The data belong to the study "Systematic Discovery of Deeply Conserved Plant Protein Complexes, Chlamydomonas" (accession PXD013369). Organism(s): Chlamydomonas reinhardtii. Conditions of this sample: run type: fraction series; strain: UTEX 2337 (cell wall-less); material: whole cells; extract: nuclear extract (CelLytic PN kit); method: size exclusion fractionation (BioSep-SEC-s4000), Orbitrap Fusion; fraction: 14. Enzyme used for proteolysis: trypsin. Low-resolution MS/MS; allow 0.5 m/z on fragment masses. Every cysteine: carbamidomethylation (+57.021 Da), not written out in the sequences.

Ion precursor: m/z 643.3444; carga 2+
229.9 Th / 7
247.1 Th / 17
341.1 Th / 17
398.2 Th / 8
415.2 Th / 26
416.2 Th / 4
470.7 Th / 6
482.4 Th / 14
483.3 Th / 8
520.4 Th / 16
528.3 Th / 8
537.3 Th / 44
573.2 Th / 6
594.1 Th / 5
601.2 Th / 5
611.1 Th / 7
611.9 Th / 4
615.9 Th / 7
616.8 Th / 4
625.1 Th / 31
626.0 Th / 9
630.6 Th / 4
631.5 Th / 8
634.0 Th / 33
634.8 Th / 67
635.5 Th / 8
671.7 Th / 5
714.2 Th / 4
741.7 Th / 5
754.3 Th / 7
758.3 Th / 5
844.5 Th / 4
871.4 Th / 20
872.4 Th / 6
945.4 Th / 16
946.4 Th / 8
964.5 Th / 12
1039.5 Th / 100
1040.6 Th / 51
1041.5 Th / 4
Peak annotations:
ion	m/z
y4	415.2
y5 +L	528.3
y10	1039.5
y10^2	520.4
b2 +VM[Oxidation]	247.1
b7	758.3
b8 +L	871.4
y4-NH3	398.2
precursor-H2O^2	634.8
y4 13C	416.2
b8 13C	872.4
y10 13C	1040.6
Top hit: VM[Oxidation]PDSVLLPNGK (prob. 90%)
Formula: C56H96N14O18S | Error: -0.4 ppm | Source protein: Galactose oxidase-like Early set domain-containing protein (CHLRE_17g732350v5, A0A2K3CR29) | Location: 860-871 | Taxon: Chlamydomonas reinhardtii | Neutral mass: 1284.674 Da | Residues the ladder does not order: V1-M2, P3-L7, P9-K12